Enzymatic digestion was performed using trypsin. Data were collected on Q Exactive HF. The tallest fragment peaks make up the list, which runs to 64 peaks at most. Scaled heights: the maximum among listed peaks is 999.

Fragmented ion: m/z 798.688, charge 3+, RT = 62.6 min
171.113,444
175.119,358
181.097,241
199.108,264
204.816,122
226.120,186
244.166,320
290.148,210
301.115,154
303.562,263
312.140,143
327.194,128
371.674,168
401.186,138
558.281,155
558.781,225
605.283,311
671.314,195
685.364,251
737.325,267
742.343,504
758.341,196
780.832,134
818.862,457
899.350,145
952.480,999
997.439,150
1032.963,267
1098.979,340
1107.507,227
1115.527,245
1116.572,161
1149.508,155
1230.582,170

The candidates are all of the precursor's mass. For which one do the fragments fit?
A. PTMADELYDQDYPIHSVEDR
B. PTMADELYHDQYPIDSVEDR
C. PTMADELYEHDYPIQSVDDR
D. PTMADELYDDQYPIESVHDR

A (PTMADELYDQDYPIHSVEDR).

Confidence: very high
Matched peaks: 952.48 -> y8 | 742.34 -> y6 | 818.86 -> y13^2 | 171.11 -> a2 | 175.12 -> y1 | 605.28 -> y5 | 737.33 -> y12^2 | 1032.96 -> y17^2 | 199.11 -> b2 | 1115.53 -> y9 | 181.10 -> b2-H2O | 290.15 -> y2 | 758.34 -> b7 | 671.31 -> y11-NH3^2 | 1230.58 -> y10 | 371.67 -> y6^2 | 558.28 -> y9^2 | 997.44 -> y16^2 | 312.14 -> b3-H2O | 401.19 -> b4